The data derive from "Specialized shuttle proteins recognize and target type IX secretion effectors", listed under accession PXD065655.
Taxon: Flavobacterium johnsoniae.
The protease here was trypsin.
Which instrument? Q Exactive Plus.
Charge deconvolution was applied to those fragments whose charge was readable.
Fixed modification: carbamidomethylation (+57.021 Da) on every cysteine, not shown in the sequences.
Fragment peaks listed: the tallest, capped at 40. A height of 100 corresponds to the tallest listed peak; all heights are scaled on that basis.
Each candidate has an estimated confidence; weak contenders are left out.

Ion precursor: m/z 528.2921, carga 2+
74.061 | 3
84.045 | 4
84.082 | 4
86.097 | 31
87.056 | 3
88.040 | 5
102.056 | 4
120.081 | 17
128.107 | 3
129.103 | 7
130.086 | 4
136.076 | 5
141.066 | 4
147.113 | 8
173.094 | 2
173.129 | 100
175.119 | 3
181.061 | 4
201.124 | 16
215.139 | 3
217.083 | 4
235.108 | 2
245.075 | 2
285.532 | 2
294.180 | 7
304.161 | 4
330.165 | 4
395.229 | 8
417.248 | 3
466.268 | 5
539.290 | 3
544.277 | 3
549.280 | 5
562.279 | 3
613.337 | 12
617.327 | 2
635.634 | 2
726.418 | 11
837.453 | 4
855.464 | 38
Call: SIELFATFK, probability 0.99
Molecular formula: C51H78N10O14
Monoisotopic mass: 1054.5699 Da
Mass error: -0.2 ppm
Backbone bonds with an ion: 7 of 8
Precursor neutral mass: 1054.570 Da
Residues the ladder does not order: S1-I2
Assigned peaks: 173.129: a2, 855.464: y7, 86.097: imm(L/I), 120.081: imm(F), 201.124: b2, 613.337: y5, 726.418: y6, 147.113: y1, 395.229: y3, 294.180: y2, 129.103: y1-H2O, 466.268: y4, 84.082: imm(K-NH3), 102.056: imm(E), 130.086: y1-NH3, 84.045: imm(E-H2O), 330.165: b3, 837.453: y7-H2O, 74.061: imm(T), 173.094: AT internal